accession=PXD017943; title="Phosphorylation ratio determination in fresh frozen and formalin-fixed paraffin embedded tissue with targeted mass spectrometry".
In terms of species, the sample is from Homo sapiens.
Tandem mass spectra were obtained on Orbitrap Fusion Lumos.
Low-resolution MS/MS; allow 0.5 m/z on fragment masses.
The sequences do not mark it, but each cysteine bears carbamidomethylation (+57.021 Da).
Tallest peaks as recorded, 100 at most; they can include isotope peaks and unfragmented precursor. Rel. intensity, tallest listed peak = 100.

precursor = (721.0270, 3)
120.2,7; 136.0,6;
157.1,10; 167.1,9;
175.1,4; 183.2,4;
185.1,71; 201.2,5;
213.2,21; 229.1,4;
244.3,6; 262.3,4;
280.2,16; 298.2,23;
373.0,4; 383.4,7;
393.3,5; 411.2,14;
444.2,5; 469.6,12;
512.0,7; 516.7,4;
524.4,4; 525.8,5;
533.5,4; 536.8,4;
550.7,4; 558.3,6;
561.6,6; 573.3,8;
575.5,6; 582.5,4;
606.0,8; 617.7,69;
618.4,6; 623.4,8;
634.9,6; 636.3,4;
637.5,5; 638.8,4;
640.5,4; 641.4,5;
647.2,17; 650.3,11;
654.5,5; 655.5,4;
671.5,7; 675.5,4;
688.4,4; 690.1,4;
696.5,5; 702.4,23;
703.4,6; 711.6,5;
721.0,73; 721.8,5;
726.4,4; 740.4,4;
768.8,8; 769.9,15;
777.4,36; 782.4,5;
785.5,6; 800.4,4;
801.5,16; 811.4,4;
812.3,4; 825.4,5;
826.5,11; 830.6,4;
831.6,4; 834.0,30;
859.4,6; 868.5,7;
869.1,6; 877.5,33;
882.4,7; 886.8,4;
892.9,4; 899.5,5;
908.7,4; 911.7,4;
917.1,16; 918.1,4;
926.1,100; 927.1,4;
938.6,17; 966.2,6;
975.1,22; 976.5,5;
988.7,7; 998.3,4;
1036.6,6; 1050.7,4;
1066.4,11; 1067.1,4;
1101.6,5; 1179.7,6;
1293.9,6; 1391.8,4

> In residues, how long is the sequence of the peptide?
A total of 18 residues.

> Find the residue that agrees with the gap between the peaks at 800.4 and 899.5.
The spacing comes out at 99.1. That corresponds to valine (V), residue mass 99.1.

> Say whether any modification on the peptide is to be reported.
Yes, list phosphorylation on S17.

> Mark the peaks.
y1 +R 175.1
y6 800.4
y7 +V 899.5
y11(2+) 696.5
y12(2+) +F 769.9
y13(2+) +L 826.5
y16(2+) +PSL 975.1
y16(3+) 650.3
b2 +IV 213.2
b6 623.4
y1-H2O 157.1
y2-H3PO4 244.3
y4-H3PO4 444.2
y5-H3PO4 573.3
y6-H3PO4 702.4
y8-H3PO4 938.6
y8-H3PO4(2+) 469.6
y9-H3PO4 1066.4
y11-H3PO4(2+) 647.2
y13-H3PO4(2+) 777.4
y14-H3PO4(2+) 834.0
y15-H3PO4(2+) 877.5
a2 185.1
y7-H3PO4 or b14-H2O(2+) 801.5
y16-H3PO4(2+) or y15(2+) 926.1
y6-H3PO4 M+1 703.4

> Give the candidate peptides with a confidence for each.
IVPSLLFNLQHVEEAES(ph)R - 99%

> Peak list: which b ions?
b2 and b6.